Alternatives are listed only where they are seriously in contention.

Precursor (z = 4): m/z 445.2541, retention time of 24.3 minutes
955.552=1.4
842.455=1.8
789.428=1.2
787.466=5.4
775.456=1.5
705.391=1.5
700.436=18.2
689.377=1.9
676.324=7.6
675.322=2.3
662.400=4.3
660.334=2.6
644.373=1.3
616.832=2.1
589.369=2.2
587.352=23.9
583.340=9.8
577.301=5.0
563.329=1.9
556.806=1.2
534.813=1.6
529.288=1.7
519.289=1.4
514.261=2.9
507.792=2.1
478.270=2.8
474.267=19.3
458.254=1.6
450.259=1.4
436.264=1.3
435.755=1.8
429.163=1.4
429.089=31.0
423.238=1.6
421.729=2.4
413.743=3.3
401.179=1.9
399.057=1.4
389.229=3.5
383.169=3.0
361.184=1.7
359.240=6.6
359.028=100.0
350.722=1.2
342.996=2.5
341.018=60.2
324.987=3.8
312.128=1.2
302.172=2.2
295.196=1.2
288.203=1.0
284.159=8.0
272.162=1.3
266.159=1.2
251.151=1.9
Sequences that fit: {"NQSALVPILHKPFEGK": "good"}
Formula: C82H132N22O22
Theoretical neutral mass: 1776.9887 Da
Intensity explained: 10%
Measured neutral mass: 1776.987 Da
Order taken from the database: N1-A4, P12-K16
Peaks accounted for: 312.128 is b3-H2O, 383.169 is b4-H2O, 389.229 is y10^3, 401.179 is b4, 421.729 is y7^2, 478.270 is y8^2, 514.261 is b5, 534.813 is y9^2, 577.301 is y5, 583.340 is y10^2, 705.391 is y6, 842.455 is y7
Probably mixed in: TSLLDAIR, 2+, precursor 444.76. Ions: 288.203 is y2, 302.172 is b3, 359.240 is y3, 474.267 is y4, 587.352 is y5, 700.436 is y6, 787.466 is y7

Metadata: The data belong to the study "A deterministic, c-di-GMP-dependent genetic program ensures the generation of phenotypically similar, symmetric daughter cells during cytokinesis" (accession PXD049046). Origin (species): Myxococcus xanthus. Sample conditions: material: cells; treatment: biotin 100 µM and cephalexin 35 µg/ml; time: 4 h; medium: 1% CTT liquid medium; extract: streptavidin enrichment of biotinylated proteins, on-bead tryptic digest. The peptides come from proteins digested with trypsin. The mass spectrometer used was Orbitrap Exploris 480, with HCD as the fragmentation method.